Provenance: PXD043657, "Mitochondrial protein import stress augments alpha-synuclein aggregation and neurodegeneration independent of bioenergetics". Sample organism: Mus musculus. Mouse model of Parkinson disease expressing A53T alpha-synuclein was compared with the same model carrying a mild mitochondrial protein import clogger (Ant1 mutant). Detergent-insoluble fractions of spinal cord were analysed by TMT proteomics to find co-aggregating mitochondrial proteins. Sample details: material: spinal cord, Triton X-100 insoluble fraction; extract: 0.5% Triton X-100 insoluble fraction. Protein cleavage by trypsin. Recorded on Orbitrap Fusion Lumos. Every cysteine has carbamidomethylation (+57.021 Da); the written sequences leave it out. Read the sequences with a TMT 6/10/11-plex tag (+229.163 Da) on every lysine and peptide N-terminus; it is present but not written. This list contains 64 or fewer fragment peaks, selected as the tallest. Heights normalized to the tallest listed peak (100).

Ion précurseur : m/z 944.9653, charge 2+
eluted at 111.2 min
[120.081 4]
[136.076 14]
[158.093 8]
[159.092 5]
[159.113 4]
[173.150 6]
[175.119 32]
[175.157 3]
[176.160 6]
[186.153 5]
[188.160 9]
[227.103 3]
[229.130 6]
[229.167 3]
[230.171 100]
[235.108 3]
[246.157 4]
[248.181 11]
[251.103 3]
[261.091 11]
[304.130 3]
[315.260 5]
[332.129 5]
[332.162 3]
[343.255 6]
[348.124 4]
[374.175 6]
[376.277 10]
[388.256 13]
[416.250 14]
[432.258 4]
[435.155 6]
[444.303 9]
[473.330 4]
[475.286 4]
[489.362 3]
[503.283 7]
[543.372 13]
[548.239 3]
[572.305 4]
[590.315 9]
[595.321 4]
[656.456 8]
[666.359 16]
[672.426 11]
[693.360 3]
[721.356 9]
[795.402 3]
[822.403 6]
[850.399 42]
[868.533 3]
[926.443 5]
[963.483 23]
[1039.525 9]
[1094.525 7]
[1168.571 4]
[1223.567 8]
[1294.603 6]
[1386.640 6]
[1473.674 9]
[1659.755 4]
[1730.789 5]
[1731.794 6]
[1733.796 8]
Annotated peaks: 230.171: intact tag; 850.399: b(5); 175.119: y(1); 963.483: b(6); 666.359: y(6); 136.076: immonium Y; 416.250: b(1); 388.256: a(1); 261.091: ME internal; 1039.525: y(9); 721.356: b(4); 590.315: b(3); 1473.674: y(13); 1223.567: b(8); 158.093: y(1)-NH3; 503.283: b(2); 1094.525: b(7); 435.155: SSME internal; 1294.603: b(9); 1386.640: y(12); 374.175: MEI internal; 822.403: a(5); 229.130: y(2)-NH3; 159.092: immonium W; 926.443: y(8); 332.129: MEA internal; 246.157: y(2); 348.124: SME internal; 432.258: y(4); 572.305: b(3)-H2O; 1168.571: y(10); 475.286: a(2); 595.321: y(5); 251.103: YS internal; 693.360: a(4); 795.402: y(7); 235.108: AY internal
Sequence: WSSMEIMEAYSVAR
Confidence: 99%
Modifications: only the fixed ones; Error: +5.2 ppm; Explained intensity: 73%; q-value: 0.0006; Protein match: Voltage-gated potassium channel subunit beta-2 (Kcnab2, P62482); Taxon: Mus musculus; Observed mass: 1887.916 Da; Residues whose order the peaks leave open: S11-V12